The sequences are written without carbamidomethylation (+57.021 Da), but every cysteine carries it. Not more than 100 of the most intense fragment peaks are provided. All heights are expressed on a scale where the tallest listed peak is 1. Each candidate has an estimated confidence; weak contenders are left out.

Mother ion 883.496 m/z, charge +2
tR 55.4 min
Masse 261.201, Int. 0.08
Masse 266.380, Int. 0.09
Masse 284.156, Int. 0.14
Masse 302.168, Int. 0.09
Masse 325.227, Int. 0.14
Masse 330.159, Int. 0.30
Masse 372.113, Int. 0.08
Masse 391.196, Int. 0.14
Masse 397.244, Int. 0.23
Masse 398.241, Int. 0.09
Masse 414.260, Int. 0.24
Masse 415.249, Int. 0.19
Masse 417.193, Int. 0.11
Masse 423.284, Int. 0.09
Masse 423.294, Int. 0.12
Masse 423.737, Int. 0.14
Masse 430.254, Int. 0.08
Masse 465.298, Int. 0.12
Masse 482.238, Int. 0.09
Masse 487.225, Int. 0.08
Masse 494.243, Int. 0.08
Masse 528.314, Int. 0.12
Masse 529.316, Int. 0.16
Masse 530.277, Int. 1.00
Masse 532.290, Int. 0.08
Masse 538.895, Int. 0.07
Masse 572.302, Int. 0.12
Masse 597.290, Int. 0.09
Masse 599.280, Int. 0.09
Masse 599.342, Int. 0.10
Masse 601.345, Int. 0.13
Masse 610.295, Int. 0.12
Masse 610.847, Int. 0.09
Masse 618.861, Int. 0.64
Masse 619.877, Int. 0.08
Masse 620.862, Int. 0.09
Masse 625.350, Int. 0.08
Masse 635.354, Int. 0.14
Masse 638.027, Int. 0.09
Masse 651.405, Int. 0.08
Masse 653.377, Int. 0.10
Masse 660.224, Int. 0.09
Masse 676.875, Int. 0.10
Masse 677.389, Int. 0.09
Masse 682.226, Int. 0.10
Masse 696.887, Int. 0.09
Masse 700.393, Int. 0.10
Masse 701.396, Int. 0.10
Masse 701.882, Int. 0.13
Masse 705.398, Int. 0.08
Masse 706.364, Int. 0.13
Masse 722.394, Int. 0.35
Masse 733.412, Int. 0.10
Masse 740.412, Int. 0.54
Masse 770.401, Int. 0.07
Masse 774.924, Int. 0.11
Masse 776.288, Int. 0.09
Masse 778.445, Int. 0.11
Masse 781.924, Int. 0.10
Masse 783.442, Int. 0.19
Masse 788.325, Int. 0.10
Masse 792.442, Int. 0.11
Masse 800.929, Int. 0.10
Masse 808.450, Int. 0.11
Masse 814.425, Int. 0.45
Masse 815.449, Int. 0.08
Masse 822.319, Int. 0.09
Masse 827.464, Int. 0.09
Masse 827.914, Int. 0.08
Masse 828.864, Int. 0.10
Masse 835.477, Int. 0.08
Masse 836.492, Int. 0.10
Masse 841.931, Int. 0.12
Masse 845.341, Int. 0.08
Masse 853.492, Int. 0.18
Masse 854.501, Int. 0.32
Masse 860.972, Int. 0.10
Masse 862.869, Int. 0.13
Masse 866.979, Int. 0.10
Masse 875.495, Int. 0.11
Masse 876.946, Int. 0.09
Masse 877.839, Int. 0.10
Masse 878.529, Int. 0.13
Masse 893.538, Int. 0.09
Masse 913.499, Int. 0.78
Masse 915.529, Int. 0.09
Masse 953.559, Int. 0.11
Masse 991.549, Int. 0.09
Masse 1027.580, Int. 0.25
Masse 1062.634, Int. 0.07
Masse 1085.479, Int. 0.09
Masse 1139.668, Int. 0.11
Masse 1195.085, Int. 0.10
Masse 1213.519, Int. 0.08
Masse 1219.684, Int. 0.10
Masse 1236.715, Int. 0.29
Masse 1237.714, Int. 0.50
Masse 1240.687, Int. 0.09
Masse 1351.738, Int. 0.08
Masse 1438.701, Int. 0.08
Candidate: ISTLDPLIVNTANPGIK
Match probability: 99%
Other candidates: none close
Mods: none; Chemical formula: C79H136N20O25; Bonds covered: 12 of 16; Observed mass: 1764.977 Da
Assigned peaks: b3-18 = 284.156 | b3 = 302.168 | b4-18 = 397.244 | y4 = 414.260 | b4 = 415.249 | int. STLD = 417.193 | int. PLIV = 423.294 | y5 = 528.314 | b5 = 530.277 | y6 = 599.342 | y12^2 = 618.861 | y7 = 700.393 | b7-18 = 722.394 | b7 = 740.412 | y15-17^2 = 774.924 | y15^2 = 783.442 | y8 = 814.425 | b8-18 = 835.477 | b8 = 853.492 | y9 = 913.499 | y11 = 1139.668 | y12-17 = 1219.684 | y12 = 1236.715 | y13 = 1351.738

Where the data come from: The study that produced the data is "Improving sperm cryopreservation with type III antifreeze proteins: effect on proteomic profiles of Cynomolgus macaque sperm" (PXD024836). Protein cleavage by trypsin. The mass spectrometer was timsTOF Pro.